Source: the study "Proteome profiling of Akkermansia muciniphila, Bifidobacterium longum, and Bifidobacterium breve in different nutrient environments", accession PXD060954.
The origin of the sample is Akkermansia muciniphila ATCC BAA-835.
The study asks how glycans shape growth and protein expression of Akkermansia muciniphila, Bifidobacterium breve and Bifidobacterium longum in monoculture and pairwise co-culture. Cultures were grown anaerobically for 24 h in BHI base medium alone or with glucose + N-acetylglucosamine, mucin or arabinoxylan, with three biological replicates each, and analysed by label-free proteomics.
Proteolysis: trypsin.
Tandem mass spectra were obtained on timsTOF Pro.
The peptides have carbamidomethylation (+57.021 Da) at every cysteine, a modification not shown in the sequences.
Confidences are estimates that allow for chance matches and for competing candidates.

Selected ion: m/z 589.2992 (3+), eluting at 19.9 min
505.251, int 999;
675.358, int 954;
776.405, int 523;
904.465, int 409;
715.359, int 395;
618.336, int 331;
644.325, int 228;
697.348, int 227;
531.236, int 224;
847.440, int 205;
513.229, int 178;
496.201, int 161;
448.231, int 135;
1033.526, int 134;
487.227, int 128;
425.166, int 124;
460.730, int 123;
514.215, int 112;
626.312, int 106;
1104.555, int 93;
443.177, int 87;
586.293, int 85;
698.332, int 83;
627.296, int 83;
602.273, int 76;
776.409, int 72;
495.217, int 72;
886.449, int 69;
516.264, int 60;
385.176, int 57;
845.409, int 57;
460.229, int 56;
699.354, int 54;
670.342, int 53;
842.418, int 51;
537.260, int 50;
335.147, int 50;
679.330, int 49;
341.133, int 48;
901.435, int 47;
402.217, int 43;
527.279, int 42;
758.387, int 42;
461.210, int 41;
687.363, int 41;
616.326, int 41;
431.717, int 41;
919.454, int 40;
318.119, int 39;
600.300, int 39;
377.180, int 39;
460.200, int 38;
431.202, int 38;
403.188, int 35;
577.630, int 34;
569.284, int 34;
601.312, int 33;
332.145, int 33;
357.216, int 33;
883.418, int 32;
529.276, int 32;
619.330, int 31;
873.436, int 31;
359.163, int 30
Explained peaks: y4+ 505.251 | y6+ 675.358 | y9+ 904.465 | b7+ 715.359 | y5+ 618.336 | b6+ 644.325 | b7-H2O+ 697.348 | b5+ 531.236 | y8+ 847.440 | b5-H2O+ 513.229 | y3+ 448.231 | y10-H2O+ 1033.526 | b5-NH3+ 514.215 | b6-H2O+ 626.312 | y11-H2O+ 1104.555 | b4-NH3+ 443.177 | b7-NH3+ 698.332 | b6-NH3+ 627.296 | y7+ 776.409 | y9-H2O+ 886.449 | b8-NH3+ 845.409 | y2+ 335.147 | b9-H2O+ 901.435 | y7-H2O+ 758.387 | a7+ 687.363 | a6+ 616.326 | b9+ 919.454 | y2-NH3+ 318.119 | int(FGAT) 377.180 | b4+ 460.200 | y3-NH3+ 431.202 | y5-NH3+ 601.312 | int(TET) 332.145
Peptide call: QTETAIAFGATGIGLCR [99%]
Molecular formula: C75H124N22O25S; Mass error: -4.0 ppm; Matched intensity: 71%; Backbone bonds with an ion: 12 of 16; From protein: Pyruvate, phosphate dikinase (Amuc_1974, B2UNS1); Position in protein: 585-601; Protein's organism: Akkermansia muciniphila; Measured neutral mass: 1764.876 Da